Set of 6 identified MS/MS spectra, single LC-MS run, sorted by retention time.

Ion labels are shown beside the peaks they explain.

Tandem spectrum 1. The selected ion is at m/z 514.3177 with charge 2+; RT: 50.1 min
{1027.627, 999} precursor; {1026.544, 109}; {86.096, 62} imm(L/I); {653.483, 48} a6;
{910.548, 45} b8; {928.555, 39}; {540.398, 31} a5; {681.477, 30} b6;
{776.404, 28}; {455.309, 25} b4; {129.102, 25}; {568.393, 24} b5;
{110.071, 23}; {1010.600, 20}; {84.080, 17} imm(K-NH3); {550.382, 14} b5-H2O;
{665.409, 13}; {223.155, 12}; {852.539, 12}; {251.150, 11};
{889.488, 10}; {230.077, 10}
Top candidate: RLGKLINDV (confidence 90%)
Modified residues: none
Molecular formula: C45H82N14O13
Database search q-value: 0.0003
Protein match: Mediator of RNA polymerase II transcription subunit 26 (MED26, O95402)
Residues: 52-60
Taxon: Homo sapiens

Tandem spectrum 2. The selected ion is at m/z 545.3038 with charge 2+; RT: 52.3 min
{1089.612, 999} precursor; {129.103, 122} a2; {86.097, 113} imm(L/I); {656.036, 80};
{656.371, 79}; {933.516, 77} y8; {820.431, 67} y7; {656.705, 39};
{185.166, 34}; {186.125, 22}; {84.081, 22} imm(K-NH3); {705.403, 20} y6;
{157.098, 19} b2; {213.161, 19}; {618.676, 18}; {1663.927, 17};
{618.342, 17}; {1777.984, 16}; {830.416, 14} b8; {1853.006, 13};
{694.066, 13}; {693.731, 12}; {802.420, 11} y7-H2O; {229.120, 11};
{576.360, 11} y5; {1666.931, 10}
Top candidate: GVLDEGKMKL (confidence 99%)
Modified residues: none
Molecular formula: C47H84N12O15S
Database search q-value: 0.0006
Protein match: Small ribosomal subunit protein uS4 (RPS9, P46781)
Residues: 85-94
Taxon: Homo sapiens

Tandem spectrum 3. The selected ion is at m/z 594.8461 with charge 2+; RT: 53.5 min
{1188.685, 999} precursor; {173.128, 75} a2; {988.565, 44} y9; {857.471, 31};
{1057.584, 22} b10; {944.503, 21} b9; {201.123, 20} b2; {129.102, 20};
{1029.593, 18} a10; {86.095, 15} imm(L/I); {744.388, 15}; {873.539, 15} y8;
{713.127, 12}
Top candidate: SLDDSAKKVLL (confidence 90%)
Modified residues: none
Molecular formula: C52H93N13O18
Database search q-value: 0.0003
Protein match: Signal peptidase complex subunit 2 (SPCS2, Q15005)
Residues: 59-69
Taxon: Homo sapiens

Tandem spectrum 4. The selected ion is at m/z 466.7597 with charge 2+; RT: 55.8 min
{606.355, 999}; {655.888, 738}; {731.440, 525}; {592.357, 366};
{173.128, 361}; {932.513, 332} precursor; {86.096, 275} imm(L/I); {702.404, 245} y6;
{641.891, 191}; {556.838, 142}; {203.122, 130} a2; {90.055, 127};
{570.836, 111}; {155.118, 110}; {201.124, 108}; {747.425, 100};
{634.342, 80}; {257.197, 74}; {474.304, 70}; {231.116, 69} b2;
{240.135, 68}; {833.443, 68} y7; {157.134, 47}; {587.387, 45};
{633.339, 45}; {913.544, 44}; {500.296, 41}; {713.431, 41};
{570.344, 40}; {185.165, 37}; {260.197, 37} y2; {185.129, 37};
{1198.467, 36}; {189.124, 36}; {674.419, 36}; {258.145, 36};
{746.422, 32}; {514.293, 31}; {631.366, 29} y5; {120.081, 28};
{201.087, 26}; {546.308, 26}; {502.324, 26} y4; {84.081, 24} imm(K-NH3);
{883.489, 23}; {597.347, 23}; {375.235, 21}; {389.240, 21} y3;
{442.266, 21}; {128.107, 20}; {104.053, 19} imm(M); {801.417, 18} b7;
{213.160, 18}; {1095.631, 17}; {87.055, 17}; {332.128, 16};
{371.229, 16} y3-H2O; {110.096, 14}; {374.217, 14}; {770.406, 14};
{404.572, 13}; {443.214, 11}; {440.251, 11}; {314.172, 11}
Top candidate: VMAEIEKL (confidence 90%)
Modified residues: none
Molecular formula: C41H73N9O13S
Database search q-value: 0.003
Protein match: rRNA-processing protein FCF1 homolog (FCF1, Q9Y324)
Residues: 106-113
Taxon: Homo sapiens

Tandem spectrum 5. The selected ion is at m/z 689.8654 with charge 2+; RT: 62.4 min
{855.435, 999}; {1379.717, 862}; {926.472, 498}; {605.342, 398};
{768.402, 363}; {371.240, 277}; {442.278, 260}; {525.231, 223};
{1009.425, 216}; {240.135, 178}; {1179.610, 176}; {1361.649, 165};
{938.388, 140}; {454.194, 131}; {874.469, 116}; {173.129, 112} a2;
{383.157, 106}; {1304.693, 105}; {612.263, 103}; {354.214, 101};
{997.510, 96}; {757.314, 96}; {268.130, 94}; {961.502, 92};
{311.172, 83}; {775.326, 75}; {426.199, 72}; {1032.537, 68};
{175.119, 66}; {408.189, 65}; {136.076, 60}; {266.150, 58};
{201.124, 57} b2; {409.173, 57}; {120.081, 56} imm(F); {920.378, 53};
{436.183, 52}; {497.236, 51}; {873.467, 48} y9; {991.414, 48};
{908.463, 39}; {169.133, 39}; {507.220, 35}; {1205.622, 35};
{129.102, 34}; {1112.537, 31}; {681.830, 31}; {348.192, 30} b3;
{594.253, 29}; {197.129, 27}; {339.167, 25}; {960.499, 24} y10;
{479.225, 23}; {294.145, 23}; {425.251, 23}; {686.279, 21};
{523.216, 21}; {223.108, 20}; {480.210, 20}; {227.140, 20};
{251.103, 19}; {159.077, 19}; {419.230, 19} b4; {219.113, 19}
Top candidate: SIFASPESVTGKVG (confidence 90%)
Modified residues: none
Molecular formula: C61H99N15O21
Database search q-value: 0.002
Protein match: Survival of motor neuron-related-splicing factor 30 (SMNDC1, O75940)
Residues: 197-210
Taxon: Homo sapiens

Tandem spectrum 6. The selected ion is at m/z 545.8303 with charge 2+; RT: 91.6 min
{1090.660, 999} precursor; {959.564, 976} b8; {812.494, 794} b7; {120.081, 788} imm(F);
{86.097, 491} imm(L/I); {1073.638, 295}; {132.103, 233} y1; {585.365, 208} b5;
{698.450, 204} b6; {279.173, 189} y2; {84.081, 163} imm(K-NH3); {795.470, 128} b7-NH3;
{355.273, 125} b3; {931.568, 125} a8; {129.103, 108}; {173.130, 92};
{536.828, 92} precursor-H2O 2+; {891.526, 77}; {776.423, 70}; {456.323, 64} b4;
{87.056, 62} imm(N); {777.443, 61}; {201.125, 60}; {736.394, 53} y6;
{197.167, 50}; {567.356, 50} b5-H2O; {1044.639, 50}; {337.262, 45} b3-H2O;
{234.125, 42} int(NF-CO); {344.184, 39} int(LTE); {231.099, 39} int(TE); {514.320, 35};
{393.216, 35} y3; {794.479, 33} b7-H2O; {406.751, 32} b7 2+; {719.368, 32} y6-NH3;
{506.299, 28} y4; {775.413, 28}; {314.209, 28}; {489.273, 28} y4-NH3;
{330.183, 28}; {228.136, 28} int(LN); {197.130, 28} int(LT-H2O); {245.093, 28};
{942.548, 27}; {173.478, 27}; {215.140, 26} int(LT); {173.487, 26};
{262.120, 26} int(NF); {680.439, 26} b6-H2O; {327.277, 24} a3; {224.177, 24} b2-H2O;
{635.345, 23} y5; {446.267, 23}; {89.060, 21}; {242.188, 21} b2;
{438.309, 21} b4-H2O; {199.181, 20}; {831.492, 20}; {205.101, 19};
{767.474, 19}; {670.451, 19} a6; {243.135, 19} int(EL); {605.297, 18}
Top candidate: KLLTELNFL (confidence 99%)
Modified residues: none
Molecular formula: C52H87N11O14
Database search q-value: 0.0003
Protein match: Tripartite motif-containing protein 46 (TRIM46, Q7Z4K8)
Residues: 419-427
Taxon: Homo sapiens

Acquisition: Sample source (organism): Homo sapiens. The sample: run type: fraction series; strain: SK-N-MC expressing HLA-A*02:01; material: cells; health: Ewing sarcoma; treatment: untreated; extract: HLA class I peptides (bb7.2 immunoprecipitation); fraction: 10. Undigested sample; no protease applied. These spectra were measured on Orbitrap Fusion.